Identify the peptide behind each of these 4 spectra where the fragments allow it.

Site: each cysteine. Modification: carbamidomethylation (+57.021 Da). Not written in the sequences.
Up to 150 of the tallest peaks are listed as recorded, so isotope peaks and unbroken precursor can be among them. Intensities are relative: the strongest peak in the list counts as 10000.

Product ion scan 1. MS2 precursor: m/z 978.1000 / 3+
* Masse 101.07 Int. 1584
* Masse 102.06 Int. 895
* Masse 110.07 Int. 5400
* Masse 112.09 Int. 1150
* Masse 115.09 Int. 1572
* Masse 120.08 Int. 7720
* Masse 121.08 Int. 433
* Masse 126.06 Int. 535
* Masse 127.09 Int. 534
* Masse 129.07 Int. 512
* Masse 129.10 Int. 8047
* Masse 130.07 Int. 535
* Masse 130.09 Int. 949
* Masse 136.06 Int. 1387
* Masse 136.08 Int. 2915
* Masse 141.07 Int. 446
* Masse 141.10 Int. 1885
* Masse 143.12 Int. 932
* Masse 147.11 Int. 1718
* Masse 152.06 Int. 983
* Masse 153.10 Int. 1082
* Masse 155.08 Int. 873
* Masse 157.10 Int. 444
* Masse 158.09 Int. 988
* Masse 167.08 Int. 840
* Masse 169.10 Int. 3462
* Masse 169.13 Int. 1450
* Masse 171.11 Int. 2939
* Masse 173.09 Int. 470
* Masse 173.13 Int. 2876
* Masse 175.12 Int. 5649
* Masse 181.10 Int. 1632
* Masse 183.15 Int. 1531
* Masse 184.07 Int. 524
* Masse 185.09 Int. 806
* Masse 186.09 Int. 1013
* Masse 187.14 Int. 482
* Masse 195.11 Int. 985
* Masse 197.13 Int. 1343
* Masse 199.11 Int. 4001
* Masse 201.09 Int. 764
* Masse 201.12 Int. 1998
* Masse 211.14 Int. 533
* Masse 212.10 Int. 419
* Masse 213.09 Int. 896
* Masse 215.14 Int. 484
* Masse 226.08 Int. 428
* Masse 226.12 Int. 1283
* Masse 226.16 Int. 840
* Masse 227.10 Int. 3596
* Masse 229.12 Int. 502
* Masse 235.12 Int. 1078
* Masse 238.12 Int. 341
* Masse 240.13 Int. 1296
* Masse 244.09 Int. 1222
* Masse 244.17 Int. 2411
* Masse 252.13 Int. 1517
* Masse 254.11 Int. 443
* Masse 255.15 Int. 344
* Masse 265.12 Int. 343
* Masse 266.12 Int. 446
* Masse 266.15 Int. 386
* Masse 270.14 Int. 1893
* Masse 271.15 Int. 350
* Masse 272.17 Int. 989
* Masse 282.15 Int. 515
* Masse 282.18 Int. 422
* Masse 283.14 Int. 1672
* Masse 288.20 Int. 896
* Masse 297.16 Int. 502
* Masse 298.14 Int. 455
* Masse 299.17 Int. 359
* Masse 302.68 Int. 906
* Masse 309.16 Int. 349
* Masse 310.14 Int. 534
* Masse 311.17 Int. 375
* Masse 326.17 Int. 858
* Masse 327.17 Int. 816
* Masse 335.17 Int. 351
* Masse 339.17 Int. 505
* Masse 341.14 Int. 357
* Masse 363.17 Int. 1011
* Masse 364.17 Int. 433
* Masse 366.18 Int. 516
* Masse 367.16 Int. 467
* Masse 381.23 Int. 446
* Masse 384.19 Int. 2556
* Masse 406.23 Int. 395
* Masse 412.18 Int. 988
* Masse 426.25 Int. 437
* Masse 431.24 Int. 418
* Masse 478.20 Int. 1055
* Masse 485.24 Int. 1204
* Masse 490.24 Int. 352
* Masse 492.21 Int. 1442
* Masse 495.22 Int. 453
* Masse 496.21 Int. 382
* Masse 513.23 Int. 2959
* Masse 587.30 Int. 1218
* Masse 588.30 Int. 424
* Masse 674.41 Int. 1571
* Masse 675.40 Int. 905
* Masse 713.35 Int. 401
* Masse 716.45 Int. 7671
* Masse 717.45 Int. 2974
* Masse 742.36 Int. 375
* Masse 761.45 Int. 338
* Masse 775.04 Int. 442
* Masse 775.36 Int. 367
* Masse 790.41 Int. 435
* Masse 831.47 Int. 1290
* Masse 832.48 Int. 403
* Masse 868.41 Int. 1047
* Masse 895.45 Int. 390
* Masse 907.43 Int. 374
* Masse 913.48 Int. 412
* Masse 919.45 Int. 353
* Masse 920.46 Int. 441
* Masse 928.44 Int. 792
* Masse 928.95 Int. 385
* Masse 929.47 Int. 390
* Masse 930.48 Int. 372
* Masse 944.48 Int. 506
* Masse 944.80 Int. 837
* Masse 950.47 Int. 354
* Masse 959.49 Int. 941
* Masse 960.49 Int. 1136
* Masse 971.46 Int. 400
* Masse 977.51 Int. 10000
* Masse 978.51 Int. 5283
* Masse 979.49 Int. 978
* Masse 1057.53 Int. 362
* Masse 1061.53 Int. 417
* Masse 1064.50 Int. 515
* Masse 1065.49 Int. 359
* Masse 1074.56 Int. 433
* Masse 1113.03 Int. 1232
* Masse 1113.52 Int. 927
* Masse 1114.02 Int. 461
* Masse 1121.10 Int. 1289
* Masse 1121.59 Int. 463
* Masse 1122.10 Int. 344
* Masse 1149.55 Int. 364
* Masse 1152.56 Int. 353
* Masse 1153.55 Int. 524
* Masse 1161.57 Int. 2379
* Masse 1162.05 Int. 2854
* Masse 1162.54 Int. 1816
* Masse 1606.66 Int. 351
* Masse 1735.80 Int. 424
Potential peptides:
1. TPANEPPPSHAPEHNS[+79.9663]DQDDPLALFR	90%
Peaks accounted for: 120.08 [imm(F)], 716.45 [y6], 175.12 [y1], 110.07 [imm(H)], 199.11 [b2], 717.45 [y6 isotope], 513.23 [b5], 171.11 [a2], 384.19 [b4], 270.14 [b3], 283.14 [internal PAN], 181.10 [b2-18], 101.07 [imm(Q)], 252.13 [b3-18], 831.47 [y7], 1113.03 [y20-98(2+)], 587.30 [internal PPPSHA], 485.24 [a5], 112.09 [imm(R-17)], 868.41 [y15-98(2+)], 412.18 [internal PANE], 158.09 [y1-17], 1113.52 [y20-98(2+) isotope], 102.06 [imm(E)], 326.17 [internal DPL], 366.18 [b4-18], 1064.50 [y19-98(2+)], 282.15 [internal PPS], 367.16 [b4-17], 1114.02 [y20-98(2+) 2nd isotope], 298.14 [internal APE], 495.22 [b5-18], 1074.56 [y9], 121.08 [imm(F) isotope], 1735.80 [y15-98], 588.30 [internal PPPSHA isotope], 282.18 [internal PLA], 832.48 [y7 isotope], 929.47 [y8-17], 1057.53 [y9-17], 341.14 [internal NEP], 490.24 [internal PPSHA], 271.15 [b3 isotope]

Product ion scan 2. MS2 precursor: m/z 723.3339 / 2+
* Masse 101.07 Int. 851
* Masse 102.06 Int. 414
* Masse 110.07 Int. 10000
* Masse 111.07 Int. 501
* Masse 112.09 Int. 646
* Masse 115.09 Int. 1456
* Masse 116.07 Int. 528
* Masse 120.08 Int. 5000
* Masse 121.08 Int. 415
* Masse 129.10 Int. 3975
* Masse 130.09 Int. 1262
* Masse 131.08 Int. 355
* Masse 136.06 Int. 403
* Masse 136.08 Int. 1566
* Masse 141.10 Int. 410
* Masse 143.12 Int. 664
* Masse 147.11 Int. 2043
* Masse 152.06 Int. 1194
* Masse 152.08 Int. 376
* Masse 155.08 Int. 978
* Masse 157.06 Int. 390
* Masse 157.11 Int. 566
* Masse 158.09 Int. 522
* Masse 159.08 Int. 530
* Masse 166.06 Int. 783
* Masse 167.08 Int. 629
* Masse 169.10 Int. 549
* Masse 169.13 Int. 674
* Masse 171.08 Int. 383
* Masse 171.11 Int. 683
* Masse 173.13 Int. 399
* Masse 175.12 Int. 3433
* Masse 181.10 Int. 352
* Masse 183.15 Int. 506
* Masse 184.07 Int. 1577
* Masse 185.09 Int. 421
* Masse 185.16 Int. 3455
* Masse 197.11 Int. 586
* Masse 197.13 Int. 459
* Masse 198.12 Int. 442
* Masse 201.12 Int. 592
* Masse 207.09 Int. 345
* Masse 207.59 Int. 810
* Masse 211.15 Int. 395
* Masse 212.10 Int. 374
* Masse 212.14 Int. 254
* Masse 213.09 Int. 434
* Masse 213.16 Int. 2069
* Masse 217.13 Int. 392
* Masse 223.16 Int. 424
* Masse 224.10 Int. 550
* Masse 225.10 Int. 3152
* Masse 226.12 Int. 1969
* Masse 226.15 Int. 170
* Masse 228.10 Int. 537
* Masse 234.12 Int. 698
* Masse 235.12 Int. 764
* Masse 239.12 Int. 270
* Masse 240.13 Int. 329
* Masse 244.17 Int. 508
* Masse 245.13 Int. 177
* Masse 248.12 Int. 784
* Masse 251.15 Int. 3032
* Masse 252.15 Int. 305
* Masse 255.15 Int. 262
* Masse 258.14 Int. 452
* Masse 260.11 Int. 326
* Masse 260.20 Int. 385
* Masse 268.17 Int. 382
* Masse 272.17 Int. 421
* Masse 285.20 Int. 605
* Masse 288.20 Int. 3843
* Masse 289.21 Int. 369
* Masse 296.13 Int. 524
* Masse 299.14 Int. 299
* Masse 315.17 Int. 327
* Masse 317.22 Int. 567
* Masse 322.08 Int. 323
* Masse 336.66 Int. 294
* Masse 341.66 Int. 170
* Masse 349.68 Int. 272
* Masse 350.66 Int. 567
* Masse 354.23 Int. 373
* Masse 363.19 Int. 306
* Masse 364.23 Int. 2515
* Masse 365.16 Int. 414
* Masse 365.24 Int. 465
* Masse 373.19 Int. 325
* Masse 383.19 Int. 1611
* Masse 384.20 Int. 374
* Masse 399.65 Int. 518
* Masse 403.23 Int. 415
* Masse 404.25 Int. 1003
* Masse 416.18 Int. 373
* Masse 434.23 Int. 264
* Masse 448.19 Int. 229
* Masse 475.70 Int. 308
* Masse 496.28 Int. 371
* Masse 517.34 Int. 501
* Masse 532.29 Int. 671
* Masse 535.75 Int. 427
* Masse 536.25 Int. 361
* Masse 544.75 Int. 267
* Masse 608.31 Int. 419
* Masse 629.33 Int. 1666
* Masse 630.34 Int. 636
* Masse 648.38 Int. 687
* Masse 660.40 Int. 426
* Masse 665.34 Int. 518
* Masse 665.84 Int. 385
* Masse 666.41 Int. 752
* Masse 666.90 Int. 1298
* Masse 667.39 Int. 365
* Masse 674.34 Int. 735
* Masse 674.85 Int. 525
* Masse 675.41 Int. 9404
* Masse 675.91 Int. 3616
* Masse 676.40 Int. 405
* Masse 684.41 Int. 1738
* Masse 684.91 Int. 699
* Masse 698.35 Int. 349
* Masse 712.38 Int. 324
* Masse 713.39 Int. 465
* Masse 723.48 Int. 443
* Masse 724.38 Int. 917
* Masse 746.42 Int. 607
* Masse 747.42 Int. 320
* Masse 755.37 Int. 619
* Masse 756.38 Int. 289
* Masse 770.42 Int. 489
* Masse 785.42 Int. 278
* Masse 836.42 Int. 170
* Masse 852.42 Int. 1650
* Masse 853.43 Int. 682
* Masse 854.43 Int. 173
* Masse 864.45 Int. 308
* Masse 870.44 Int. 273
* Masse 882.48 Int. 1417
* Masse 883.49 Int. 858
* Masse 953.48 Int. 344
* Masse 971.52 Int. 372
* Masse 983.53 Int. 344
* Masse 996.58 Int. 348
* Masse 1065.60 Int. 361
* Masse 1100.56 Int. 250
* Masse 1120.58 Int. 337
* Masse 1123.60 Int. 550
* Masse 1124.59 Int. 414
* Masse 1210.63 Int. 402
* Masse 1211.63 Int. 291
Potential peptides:
1. HSAS[+79.9663]TPHMLSGLK	55%
2. HSAST[+79.9663]PHMLSGLK	45%
The fragments leave the site open.
Peaks accounted for (top candidate): 110.07 [imm(H)], 129.10 [y1-18], 225.10 [b2], 147.11 [y1], 882.48 [y8], 130.09 [y1-17], 404.25 [y4], 883.49 [y8 isotope], 674.34 [precursor-98(2+)], 648.38 [y6], 197.11 [a2], 317.22 [y3], 350.66 [b7-98(2+)], 1123.60 [y11-98], 674.85 [precursor-98(2+) isotope], 296.13 [b3], 399.65 [b7(2+)], 111.07 [imm(H) isotope], 517.34 [y5], 258.14 [internal LSG], 365.16 [b4-98], 1124.59 [y11-98 isotope], 1210.63 [y12-98], 260.20 [y2], 416.18 [b8-98(2+)], 207.09 [b2-18], 983.53 [y9], 240.13 [internal LSG-18], 1211.63 [y12-98 isotope], 544.75 [b11-98(2+)]

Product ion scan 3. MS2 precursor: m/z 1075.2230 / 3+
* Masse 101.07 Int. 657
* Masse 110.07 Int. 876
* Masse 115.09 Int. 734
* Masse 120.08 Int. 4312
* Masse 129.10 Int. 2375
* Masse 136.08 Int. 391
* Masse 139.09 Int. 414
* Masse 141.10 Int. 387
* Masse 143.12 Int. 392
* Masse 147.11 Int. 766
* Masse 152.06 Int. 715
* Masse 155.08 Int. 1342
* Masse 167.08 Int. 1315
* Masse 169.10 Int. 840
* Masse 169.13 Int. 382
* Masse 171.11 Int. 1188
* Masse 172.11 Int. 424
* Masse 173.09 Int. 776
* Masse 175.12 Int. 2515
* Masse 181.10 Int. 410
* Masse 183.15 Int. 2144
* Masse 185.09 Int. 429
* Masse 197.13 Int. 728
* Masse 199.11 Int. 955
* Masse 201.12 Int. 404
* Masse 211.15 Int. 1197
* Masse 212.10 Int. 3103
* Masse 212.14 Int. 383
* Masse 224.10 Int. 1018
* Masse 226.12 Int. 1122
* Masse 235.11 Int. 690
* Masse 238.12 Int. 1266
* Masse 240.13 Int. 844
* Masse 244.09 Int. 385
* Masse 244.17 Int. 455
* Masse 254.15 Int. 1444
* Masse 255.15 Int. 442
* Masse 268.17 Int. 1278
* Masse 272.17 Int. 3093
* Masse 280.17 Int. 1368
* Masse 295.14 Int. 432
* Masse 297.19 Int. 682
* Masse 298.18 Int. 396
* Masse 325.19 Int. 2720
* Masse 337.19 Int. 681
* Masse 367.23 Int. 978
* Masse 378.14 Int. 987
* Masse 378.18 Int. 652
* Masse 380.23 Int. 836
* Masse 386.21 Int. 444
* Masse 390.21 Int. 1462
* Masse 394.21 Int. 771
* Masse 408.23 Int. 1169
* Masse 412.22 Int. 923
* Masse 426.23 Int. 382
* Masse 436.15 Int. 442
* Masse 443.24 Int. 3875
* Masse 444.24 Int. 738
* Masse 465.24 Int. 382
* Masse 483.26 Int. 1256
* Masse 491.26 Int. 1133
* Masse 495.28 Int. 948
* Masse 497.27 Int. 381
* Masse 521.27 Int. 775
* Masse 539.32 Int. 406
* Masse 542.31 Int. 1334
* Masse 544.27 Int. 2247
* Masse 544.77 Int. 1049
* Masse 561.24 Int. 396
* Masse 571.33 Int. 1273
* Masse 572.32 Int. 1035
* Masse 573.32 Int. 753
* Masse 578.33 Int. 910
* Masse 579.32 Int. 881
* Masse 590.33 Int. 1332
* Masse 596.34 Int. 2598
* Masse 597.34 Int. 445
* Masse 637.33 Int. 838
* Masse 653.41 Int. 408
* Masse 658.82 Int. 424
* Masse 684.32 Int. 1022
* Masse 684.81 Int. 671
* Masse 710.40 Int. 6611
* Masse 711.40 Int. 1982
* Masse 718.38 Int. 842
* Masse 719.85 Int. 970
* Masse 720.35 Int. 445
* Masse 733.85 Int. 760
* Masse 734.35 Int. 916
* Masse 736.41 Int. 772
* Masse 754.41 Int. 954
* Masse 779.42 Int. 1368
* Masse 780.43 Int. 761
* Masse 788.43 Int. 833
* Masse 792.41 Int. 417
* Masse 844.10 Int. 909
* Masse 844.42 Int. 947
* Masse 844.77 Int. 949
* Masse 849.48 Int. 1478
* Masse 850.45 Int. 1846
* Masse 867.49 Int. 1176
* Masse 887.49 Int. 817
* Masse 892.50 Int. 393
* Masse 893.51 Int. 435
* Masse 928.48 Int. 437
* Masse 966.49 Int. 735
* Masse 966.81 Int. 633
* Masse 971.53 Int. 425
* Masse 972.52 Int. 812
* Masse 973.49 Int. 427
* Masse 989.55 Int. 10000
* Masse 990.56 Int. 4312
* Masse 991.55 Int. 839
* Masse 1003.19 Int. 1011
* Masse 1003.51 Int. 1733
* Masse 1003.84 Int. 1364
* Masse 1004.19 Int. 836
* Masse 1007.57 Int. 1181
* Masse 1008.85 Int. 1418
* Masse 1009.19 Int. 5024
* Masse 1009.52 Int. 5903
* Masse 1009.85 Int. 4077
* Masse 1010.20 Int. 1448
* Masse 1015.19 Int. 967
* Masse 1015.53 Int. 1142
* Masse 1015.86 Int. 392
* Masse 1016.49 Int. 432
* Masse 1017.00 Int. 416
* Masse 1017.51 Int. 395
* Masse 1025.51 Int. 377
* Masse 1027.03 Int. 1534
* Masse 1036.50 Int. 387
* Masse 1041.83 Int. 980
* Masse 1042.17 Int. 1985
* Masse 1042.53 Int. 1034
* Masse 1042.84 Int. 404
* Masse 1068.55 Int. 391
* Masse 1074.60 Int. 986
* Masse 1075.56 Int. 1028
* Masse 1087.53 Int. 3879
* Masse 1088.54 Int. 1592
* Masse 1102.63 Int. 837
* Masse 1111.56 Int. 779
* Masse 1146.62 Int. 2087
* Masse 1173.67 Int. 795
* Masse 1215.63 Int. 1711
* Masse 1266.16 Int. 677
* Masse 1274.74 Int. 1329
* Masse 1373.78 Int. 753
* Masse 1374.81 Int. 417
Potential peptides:
1. VATPNISALPLS[+79.9663]PGSPGIVTAIPLS[+79.9663]PAVGNPR	55%
2. VATPNISALPLSPGS[+79.9663]PGIVTAIPLS[+79.9663]PAVGNPR	40%
The fragments leave the site open.
Peaks accounted for (top candidate): 989.55 [y10-98], 710.40 [y7], 990.56 [y10-98 isotope], 1087.53 [y10], 443.24 [y4], 212.10 [internal PN], 272.17 [y2], 325.19 [internal PNI], 596.34 [b6], 175.12 [y1], 544.27 [y10(2+)], 183.15 [internal LP-28], 711.40 [y7 isotope], 1088.54 [y10 isotope], 849.48 [b9-18], 390.21 [y8-98(2+)], 254.15 [b3-18], 779.42 [y8-98], 155.08 [internal PG], 542.31 [y5], 167.08 [internal SP-18], 268.17 [internal PGI], 483.26 [b5], 211.15 [internal LP], 171.11 [b2], 867.49 [b9], 544.77 [y10(2+) isotope], 378.14 [internal PLS[+79.9663]], 367.23 [internal PGIV], 199.11 [internal TP], 754.41 [b8], 495.28 [y10-98(2+)], 412.22 [internal PNIS], 578.33 [b6-18], 579.32 [b6-17], 169.10 [internal PA], 991.55 [y10-98 2nd isotope], 1102.63 [y11-98], 1173.67 [y12-98], 173.09 [internal AT], 736.41 [b8-18], 780.43 [y8-98 isotope], 1373.78 [y14-98], 444.24 [y4 isotope], 244.17 [a3], 597.34 [b6 isotope], 386.21 [y3], 255.15 [y2-17], 893.51 [y9-98 isotope], 185.09 [internal SP], 181.10 [internal TP-18], 539.32 [internal PGIVTA], 201.12 [internal IS], 892.50 [y9-98], 143.12 [a2], 141.10 [internal PA-28], 465.24 [b5-18], 426.23 [internal TPNI]

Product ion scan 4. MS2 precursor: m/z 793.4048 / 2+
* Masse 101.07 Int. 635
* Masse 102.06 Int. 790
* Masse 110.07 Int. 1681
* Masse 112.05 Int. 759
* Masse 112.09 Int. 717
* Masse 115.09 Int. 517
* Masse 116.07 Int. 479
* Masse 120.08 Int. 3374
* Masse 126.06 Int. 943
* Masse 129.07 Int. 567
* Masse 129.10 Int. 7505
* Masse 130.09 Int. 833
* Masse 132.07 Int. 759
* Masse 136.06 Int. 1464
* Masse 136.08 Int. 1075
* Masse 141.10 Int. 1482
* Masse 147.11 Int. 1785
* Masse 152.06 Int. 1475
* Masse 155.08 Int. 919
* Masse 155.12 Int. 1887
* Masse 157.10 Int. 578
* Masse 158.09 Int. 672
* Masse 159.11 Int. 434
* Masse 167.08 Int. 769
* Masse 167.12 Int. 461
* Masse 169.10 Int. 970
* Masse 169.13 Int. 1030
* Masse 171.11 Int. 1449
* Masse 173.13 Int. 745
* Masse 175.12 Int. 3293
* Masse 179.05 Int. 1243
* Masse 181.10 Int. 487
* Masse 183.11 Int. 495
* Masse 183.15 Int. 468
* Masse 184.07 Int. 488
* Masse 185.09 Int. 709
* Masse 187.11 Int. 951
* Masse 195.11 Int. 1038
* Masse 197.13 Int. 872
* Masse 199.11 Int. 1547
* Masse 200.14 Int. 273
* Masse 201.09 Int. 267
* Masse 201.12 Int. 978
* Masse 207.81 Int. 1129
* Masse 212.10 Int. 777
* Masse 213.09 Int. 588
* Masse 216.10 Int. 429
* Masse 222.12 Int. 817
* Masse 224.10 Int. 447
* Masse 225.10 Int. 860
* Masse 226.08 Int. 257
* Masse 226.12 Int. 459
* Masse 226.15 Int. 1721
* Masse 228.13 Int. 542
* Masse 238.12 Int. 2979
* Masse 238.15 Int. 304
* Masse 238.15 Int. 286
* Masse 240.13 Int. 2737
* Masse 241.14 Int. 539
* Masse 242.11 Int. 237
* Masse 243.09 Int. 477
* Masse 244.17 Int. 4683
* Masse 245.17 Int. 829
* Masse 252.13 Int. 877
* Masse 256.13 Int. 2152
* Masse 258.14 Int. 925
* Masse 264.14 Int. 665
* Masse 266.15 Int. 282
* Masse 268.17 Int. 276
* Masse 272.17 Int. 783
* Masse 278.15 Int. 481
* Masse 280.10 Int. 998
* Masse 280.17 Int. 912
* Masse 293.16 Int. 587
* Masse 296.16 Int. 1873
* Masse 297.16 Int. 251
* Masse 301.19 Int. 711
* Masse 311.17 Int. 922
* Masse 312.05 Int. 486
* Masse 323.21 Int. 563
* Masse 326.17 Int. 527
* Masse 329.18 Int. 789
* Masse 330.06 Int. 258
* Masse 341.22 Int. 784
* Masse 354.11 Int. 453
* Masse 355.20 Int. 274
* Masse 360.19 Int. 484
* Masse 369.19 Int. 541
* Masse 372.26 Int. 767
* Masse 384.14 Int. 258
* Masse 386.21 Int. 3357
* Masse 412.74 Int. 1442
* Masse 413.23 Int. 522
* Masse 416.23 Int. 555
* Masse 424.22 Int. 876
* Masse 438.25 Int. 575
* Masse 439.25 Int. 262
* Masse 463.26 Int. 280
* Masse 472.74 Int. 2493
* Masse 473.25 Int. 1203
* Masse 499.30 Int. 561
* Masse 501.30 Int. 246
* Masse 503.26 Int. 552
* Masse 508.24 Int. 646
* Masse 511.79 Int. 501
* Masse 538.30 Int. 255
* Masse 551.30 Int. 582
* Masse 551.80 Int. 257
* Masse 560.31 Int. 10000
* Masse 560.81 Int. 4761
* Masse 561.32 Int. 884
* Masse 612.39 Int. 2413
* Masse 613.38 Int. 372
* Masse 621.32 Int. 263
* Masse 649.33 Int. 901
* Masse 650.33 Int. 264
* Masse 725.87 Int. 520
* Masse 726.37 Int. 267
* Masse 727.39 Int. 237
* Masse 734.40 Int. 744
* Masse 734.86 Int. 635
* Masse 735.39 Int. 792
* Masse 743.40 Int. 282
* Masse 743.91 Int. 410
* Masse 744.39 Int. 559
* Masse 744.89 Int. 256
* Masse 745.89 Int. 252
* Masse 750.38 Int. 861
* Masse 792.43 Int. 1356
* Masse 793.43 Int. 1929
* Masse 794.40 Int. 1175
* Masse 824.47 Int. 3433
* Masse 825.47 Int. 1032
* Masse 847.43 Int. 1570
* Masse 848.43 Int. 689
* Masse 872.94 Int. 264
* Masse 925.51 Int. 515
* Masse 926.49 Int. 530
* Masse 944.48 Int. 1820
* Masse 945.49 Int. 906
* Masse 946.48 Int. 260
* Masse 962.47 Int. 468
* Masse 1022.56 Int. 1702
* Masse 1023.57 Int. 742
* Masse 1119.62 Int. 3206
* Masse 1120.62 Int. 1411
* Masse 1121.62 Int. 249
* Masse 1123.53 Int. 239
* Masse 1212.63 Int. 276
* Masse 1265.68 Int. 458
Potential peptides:
1. VSS[+79.9663]IPPTPDLIPNR	80%
2. VS[+79.9663]SIPPTPDLIPNR	20%
The fragments leave the site open.
Peaks accounted for (top candidate): 560.31 [y10(2+)], 560.81 [y10(2+) isotope], 824.47 [y7], 386.21 [y3], 175.12 [y1], 1119.62 [y10], 612.39 [y5], 256.13 [b3-98], 296.16 [internal PPT], 1022.56 [y9], 412.74 [y7(2+)], 1120.62 [y10 isotope], 825.47 [y7 isotope], 169.10 [b2-18], 187.11 [b2], 561.32 [y10(2+) 2nd isotope], 1023.57 [y9 isotope], 112.09 [imm(R-17)], 158.09 [y1-17], 508.24 [internal PPTPD], 734.86 [y13-18(2+)], 499.30 [y4], 369.19 [y3-17], 326.17 [internal PDL], 413.23 [y7(2+) isotope], 925.51 [y8], 511.79 [y9(2+)], 278.15 [internal PPT-18], 354.11 [b3], 159.11 [a2], 613.38 [y5 isotope], 463.26 [y8(2+)], 621.32 [internal PPTPDL], 439.25 [internal PDLI]

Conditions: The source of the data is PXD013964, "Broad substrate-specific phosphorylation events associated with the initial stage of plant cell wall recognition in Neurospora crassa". Sample origin: Neurospora crassa. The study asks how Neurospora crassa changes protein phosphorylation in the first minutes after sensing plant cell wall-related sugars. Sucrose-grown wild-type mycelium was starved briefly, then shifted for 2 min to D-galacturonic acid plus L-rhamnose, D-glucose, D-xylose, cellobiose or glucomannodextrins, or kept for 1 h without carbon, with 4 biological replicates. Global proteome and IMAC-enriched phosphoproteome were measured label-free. Proteolysis: trypsin. Acquisition instrument: Q Exactive.